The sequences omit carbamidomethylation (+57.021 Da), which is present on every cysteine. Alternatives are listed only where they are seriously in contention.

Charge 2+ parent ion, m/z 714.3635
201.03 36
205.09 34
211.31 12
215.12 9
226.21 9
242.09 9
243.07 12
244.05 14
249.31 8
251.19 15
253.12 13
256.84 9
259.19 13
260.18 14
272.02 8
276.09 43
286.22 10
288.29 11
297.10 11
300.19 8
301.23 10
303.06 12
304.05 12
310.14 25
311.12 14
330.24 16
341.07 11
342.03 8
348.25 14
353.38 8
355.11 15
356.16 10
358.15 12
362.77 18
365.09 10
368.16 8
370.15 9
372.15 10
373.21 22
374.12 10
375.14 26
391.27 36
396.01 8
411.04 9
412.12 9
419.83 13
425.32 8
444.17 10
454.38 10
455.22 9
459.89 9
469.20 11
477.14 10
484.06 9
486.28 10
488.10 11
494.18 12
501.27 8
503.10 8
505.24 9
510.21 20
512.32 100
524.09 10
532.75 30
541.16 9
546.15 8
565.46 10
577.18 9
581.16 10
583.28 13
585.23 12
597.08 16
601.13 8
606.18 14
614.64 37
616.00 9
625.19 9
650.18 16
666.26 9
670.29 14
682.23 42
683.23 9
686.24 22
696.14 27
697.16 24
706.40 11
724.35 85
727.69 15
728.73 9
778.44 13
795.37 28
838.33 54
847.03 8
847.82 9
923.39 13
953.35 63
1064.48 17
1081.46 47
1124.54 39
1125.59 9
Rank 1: GFVSNQIGDSLYK [99%]
Modified residues: none
Chemical formula: C64H98N16O21
Bond coverage: 9 of 12
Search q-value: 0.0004
Protein: TasA anchoring/assembly protein (tapA, P40949)
Residues: 136-148
Observed mass: 1426.712 Da
Order taken from the database: G1-F2, S10-L11, Y12-K13
Annotation:
205.09  b2
276.09  a3
286.22  b3-18
310.14  y2
373.21  b4-18
391.27  b4
488.10  b5-17
505.24  b5
510.21  y4
625.19  y5
682.23  y6
683.23  y6 M+1
795.37  y7
923.39  y8
1124.54  y10
1125.59  y10 M+1

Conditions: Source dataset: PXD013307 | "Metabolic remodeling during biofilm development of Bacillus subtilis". The analysed material came from Bacillus subtilis subsp. subtilis NCIB 3610 = ATCC 6051 = DSM 10. The digest was prepared with trypsin. Fragment ions were generated by HCD. MS2 resolution: low (0.5 m/z tolerance).